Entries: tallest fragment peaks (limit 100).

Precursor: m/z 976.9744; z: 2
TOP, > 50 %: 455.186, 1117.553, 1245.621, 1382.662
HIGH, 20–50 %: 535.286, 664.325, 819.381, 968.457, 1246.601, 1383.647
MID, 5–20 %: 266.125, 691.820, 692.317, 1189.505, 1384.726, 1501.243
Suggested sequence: QGTNAVHGAPLGADETASTR
How sure: fairly confident, 90%
Alternatives: nothing close
Modifications: none
Molecular formula: C79H129N27O31
Error: -0.3 ppm
Intensity explained: 74%
Bond coverage: 5 of 19
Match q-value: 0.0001
Protein: Probable transketolase (tkt, P22976)
Residues: 253-272
Organism: Streptococcus pneumoniae
Observed mass: 1951.934 Da
Order taken from the database: Q1-V6, G8-A9, P10-D14, T16-R20
Peak assignments: 1117.55 [y11], 1245.62 [y13], 1382.66 [y14], 455.19 [b5-NH3], 664.33 [y6], 968.46 [p-NH3++], 819.38 [b9-NH3], 535.29 [y5], 266.13 [HGA internal]

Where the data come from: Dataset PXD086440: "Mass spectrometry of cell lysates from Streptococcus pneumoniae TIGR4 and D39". The study's record names Streptococcus pneumoniae TIGR4 and Streptococcus pneumoniae D39. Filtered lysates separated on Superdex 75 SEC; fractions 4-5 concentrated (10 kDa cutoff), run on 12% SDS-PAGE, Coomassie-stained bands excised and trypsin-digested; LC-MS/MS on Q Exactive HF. Recorded for this sample: strain: TIGR4; genotype: wild type; material: cell lysate; extract: size-exclusion fractions 4-5, >10 kDa, SDS-PAGE band. The digest was prepared with trypsin. Recorded on Q Exactive HF.